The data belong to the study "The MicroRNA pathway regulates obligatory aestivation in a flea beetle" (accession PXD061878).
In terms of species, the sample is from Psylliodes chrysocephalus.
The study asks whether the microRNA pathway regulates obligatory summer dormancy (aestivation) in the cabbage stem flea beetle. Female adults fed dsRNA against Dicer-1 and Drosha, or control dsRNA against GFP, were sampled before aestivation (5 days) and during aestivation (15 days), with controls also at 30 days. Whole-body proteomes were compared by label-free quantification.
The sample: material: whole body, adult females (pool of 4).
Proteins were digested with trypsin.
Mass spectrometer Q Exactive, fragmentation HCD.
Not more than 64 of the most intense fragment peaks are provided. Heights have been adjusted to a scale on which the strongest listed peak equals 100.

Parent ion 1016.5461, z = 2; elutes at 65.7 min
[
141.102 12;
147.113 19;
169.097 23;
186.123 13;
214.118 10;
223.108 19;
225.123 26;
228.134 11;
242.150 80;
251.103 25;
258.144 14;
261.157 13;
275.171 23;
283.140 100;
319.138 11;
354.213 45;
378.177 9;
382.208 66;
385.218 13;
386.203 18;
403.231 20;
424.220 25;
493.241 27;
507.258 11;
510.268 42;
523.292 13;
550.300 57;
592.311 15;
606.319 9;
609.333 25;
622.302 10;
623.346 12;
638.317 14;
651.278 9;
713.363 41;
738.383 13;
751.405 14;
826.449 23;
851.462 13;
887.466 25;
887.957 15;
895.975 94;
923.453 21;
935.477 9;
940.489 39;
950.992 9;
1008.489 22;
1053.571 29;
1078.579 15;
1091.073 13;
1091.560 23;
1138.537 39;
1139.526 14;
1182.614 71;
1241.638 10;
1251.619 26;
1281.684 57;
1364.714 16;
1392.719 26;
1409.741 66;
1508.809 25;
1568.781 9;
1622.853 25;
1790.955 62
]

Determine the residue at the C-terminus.
K, that is, lysine.

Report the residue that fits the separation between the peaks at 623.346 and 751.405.
For a gap of 128.059, the match is glutamine (Q), with residue mass 128.059.

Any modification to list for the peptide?
No modification to report.

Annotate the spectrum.
y1 +K 147.11, y2 +Q 275.17, y3 +Q 403.23, y4 +F 550.30, y5 +Y 713.36, y6 +L 826.45, y7 +N 940.49, y8 +L 1053.57, y9 +E 1182.61, y10 +V 1281.68, y11 +Q 1409.74, y12 +V 1508.81, y13 +N 1622.85, y15 +PA 1790.96, y15^2+ 895.98, b2 +IQ 242.15, b6 623.35, b7 +Q 751.41, y2-17 258.14, y3-18 385.22, y3-17 386.20, y7-17 923.45, y11-17 1392.72, y15-17^2+ 887.47, y16-18^2+ 950.99, b2-17 225.12, b5-17 507.26, b6-17 606.32, int. PA-28 141.10, int. PA 169.10, int. NV-28 186.12, int. NV 214.12, int. VQ 228.13, int. PAN 283.14, int. PANV 382.21, int. LYF 424.22, int. PANVQ 510.27, int. PANVQV 609.33

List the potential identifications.
IQPANVQVELNLYFQQK
ID confidence: high
Alternative assignments: -

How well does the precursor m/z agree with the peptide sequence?
The m/z should be 1016.5467 in theory, so the error is -0.6 ppm.

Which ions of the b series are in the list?
b2, b6 and b7.

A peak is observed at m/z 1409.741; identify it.
m/z: 1409.741 | Ion: y11 | Description: the last 11 residues (QVELNLYFQQK), charge 1+

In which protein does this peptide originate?
NADP-dependent oxidoreductase domain-containing protein (PSYICH_LOCUS7033, A0A9P0CTL1), residues 185 to 201.